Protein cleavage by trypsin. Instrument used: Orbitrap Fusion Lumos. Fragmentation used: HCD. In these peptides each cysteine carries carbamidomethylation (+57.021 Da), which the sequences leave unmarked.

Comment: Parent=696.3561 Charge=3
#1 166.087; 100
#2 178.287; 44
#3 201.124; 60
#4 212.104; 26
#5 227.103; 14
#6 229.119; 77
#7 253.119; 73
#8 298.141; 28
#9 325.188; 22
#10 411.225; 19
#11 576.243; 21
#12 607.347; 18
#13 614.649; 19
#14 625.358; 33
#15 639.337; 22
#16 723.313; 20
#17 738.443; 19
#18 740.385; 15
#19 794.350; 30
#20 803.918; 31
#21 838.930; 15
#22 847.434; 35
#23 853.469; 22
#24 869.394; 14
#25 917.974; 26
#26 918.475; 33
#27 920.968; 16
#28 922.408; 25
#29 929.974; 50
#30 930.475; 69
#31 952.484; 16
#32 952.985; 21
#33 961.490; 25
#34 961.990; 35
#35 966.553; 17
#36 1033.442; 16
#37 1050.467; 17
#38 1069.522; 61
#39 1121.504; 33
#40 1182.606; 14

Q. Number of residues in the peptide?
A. 19 residues long.

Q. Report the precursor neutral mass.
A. The m/z less the proton mass (1.00728), all multiplied by 3, is 2086.046 Da.

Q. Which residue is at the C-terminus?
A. F = phenylalanine.

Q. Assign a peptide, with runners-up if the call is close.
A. VEPEALTLLAQQAFHDASF
How sure: almost certain
Other contenders: none close

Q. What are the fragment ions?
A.
166.087,y(1)
201.124,a(2)
227.103,int(EP)
229.119,b(2)
253.119,y(2)
298.141,int(PEA)
411.225,int(PEAL)
576.243,y(5)
625.358,int(PEALTL)
639.337,b(6)
723.313,y(6)
740.385,b(7)
794.350,y(7)
853.469,b(8)
917.974,b(17)^2
918.475,b(17)^2 isotope
920.968,y(17)-18^2
922.408,y(8)
929.974,y(17)^2
930.475,y(17)^2 isotope
952.484,b(18)-18^2
952.985,b(18)-17^2
961.490,b(18)^2
961.990,b(18)^2 isotope
966.553,b(9)
1033.442,y(9)-17
1050.467,y(9)
1121.504,y(10)

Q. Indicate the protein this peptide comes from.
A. Fumarate hydratase class I, anaerobic (fumB, P14407), residues 42 to 60.

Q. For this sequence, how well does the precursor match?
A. The calculated value is m/z 696.3530, and the resulting error is +4.5 ppm.

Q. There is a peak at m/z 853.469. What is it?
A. The m/z 853.469 peak is b(8), meaning the first 8 residues (VEPEALTL), charge 1+.